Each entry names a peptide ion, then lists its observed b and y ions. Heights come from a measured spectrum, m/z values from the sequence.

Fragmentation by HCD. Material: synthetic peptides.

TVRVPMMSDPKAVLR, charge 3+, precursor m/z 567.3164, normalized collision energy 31
175.12 : 6 "y1"; 201.12 : 2 "b2"; 228.65 : 1 "b4^2+"; 277.18 : 3 "b5^2+"; 288.20 : 2 "y2"; 293.71 : 4 "y5^2+";
342.23 : 100 "y6^2+"; 357.22 : 3 "b3"; 387.27 : 4 "y3"; 399.75 : 1 "y7^2+"; 408.22 : 1 "b7^2+"; 443.26 : 1 "y8^2+";
451.73 : 1 "b8^2+"; 456.29 : 3 "b4"; 458.31 : 31 "y4"; 508.78 : 1 "y9^2+"; 509.25 : 1 "b9^2+"; 574.30 : 1 "y10^2+";
586.40 : 14 "y5"; 621.82 : 1 "b11^2+"; 622.83 : 2 "y11^2+"; 657.34 : 1 "b12^2+"; 672.36 : 1 "y12^2+"; 683.46 : 13 "y6";
684.39 : 8 "b6"; 706.87 : 1 "b13^2+"; 750.41 : 1 "y13^2+"; 763.42 : 1 "b14^2+"; 798.48 : 2 "y7"; 815.43 : 3 "b7";
885.52 : 3 "y8"; 1016.56 : 1 "y9"; 1017.49 : 45 "b9"

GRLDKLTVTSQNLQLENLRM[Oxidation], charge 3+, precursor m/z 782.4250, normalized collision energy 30
166.05 : 12 "y1"; 214.13 : 4 "b2"; 322.15 : 21 "y2"; 342.21 : 3 "b6^2+"; 392.74 : 9 "b7^2+"; 396.21 : 2 "y6^2+";
435.24 : 15 "y3"; 442.24 : 21 "b4"; 460.24 : 3 "y7^2+"; 492.80 : 8 "b9^2+"; 516.78 : 2 "y8^2+"; 536.31 : 11 "b10^2+";
549.28 : 42 "y4"; 570.34 : 14 "b5"; 600.34 : 21 "b11^2+"; 657.36 : 60 "b12^2+"; 678.32 : 71 "y5"; 683.42 : 20 "b6";
713.90 : 38 "b13^2+"; 777.93 : 30 "b14^2+"; 784.47 : 19 "b7"; 791.41 : 100 "y6"; 834.48 : 11 "b15^2+"; 883.54 : 27 "b8";
899.00 : 7 "b16^2+"; 919.47 : 84 "y7"; 956.02 : 4 "b17^2+"; 984.58 : 9 "b9"; 1012.56 : 5 "b18^2+"; 1032.55 : 31 "y8";
1071.62 : 9 "b10"; 1146.59 : 30 "y9"; 1199.67 : 12 "b11"; 1274.65 : 8 "y10"; 1313.72 : 11 "b12"; 1361.68 : 9 "y11";
1426.80 : 6 "b13"; 1462.73 : 6 "y12"

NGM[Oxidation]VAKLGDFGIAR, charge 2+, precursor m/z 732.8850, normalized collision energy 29
172.07 : 17 "b2"; 175.12 : 54 "y1"; 319.11 : 70 "b3"; 418.18 : 17 "b4"; 489.21 : 13 "b5"; 524.30 : 16 "y10^2+";
563.33 : 94 "y5"; 647.35 : 17 "y12^2+"; 675.86 : 13 "y13^2+"; 730.39 : 16 "b7"; 735.38 : 100 "y7"; 848.46 : 90 "y8";
902.44 : 20 "b9"; 976.56 : 83 "y9"; 1047.59 : 75 "y10"; 1146.66 : 24 "y11"

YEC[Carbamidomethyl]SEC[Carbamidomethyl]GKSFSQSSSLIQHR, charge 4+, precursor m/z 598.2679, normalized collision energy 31
147.42 : 8 "y3^3+"; 175.12 : 63 "y1"; 277.16 : 19 "y4^2+"; 293.11 : 85 "b2"; 312.18 : 31 "y2"; 333.71 : 18 "y5^2+";
377.22 : 15 "y6^2+"; 420.74 : 18 "y7^2+"; 440.24 : 97 "y3"; 453.14 : 14 "b3"; 464.25 : 13 "y8^2+"; 528.28 : 13 "y9^2+";
553.32 : 100 "y4"; 571.80 : 24 "y10^2+"; 574.62 : 14 "y15^3+"; 646.64 : 44 "y17^3+"; 666.40 : 45 "y5"; 688.85 : 36 "y12^2+";
699.99 : 68 "y18^3+"; 743.00 : 18 "y19^3+"; 753.44 : 65 "y6"; 781.41 : 32 "y14^2+"; 840.47 : 66 "y7"; 861.42 : 15 "y15^2+";
925.94 : 16 "y16^2+"; 927.50 : 65 "y8"; 969.46 : 33 "y17^2+"

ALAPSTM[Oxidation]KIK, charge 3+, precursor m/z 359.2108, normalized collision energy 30
147.11 : 19 "y1"; 185.13 : 48 "b2"; 256.17 : 3 "b3"; 260.20 : 5 "y2"; 268.17 : 1 "y4^2+"; 318.69 : 2 "y5^2+";
362.21 : 5 "y6^2+"; 388.29 : 5 "y3"; 410.73 : 100 "y7^2+"; 446.25 : 14 "y8^2+"; 535.33 : 5 "y4"; 636.37 : 12 "y5";
723.41 : 38 "y6"; 820.46 : 9 "y7"

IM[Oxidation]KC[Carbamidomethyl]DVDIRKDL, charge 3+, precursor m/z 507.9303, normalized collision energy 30
132.10 : 23 "y1"; 247.13 : 8 "y2"; 261.13 : 15 "b2"; 266.17 : 6 "y4^2+"; 322.71 : 96 "y5^2+"; 332.64 : 6 "b5^2+";
380.22 : 8 "y6^2+"; 382.18 : 4 "b6^2+"; 429.76 : 35 "y7^2+"; 531.32 : 16 "y4"; 567.28 : 32 "y9^2+"; 631.33 : 100 "y10^2+";
638.33 : 4 "b10^2+"; 644.41 : 16 "y5"; 664.28 : 12 "b5"; 695.84 : 10 "b11^2+"; 704.85 : 71 "y11^2+"; 759.44 : 22 "y6";
858.50 : 5 "y7"; 878.37 : 16 "b7"; 973.53 : 7 "y8"; 1133.56 : 10 "y9"

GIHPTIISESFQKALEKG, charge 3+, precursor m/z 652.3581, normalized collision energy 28
171.11 : 4 "b2"; 204.13 : 21 "y2"; 308.17 : 70 "b3"; 333.18 : 8 "y3"; 446.26 : 6 "y4"; 460.76 : 3 "y8^2+";
504.28 : 13 "y9^2+"; 517.30 : 9 "y5"; 518.28 : 2 "b10^2+"; 568.80 : 2 "y10^2+"; 612.32 : 4 "y11^2+"; 619.36 : 13 "b6";
645.39 : 10 "y6"; 668.86 : 5 "y12^2+"; 719.89 : 2 "b13^2+"; 725.40 : 5 "y13^2+"; 732.44 : 9 "b7"; 755.41 : 8 "b14^2+";
773.45 : 8 "y7"; 775.92 : 6 "y14^2+"; 811.95 : 5 "b15^2+"; 819.47 : 5 "b8"; 824.45 : 100 "y15^2+"; 876.47 : 11 "b16^2+";
892.98 : 5 "y16^2+"; 920.52 : 6 "y8"; 948.51 : 5 "b9"; 949.52 : 2 "y17^2+"; 1007.55 : 9 "y9"; 1035.55 : 7 "b10";
1136.59 : 3 "y10"; 1223.63 : 12 "y11"; 1310.67 : 6 "b12"; 1336.71 : 4 "y12"